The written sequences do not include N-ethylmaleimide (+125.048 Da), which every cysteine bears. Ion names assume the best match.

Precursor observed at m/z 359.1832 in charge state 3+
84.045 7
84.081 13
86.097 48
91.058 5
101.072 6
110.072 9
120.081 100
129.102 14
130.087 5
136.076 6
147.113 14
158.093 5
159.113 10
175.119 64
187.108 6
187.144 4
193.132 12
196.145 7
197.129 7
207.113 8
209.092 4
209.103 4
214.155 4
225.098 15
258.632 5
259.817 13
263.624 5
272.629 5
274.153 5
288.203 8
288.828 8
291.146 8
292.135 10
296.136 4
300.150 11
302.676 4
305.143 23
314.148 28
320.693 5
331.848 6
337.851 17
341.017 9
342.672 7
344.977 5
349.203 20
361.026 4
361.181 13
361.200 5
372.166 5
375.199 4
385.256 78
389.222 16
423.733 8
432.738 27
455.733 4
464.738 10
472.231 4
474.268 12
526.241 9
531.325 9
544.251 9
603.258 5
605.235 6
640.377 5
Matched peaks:
| m/z | ion |
|---|---|
| 86.097 | L/I immonium |
| 110.072 | H immonium |
| 120.081 | F immonium |
| 158.093 | y1-NH3 |
| 175.119 | y1 |
| 193.132 | y3^2 |
| 207.113 | a2 |
| 209.103 | int(HA) |
| 225.098 | int(SH) |
| 263.624 | b5-H2O^2 |
| 272.629 | b5^2 |
| 288.203 | y2 |
| 296.136 | int(SHA) |
| 337.851 | prec-CH4SO^3 |
| 372.166 | b3 |
| 385.256 | y3 |
| 432.738 | y8-CH4SO^2 |
| 455.733 | y8-H2O^2 |
| 464.738 | y8^2 |
| 526.241 | b5-H2O |
| 544.251 | b5 |
| 640.377 | y6-CH4SO |
Best match: FSHATM[+15.9949]PLR [99%]
PTMs: oxidation on M6
Molecular formula: C47H74N14O13S
Calculated mass: 1074.5280 Da
Precursor error: -0.3 ppm
Matched intensity: 55%
Backbone bonds with an ion: 6 of 8
Observed mass: 1074.528 Da

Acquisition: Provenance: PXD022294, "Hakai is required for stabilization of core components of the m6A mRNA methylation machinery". Sample organism: Drosophila melanogaster. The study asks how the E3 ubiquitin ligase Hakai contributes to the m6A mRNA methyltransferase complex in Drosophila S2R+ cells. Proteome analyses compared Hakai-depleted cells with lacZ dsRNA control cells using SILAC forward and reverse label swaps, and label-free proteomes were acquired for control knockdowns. Sample conditions: strain: S2R+; material: cells; genotype: control knockdown (lacZ dsRNA). Protease: trypsin. Measured on Q Exactive Plus (HCD).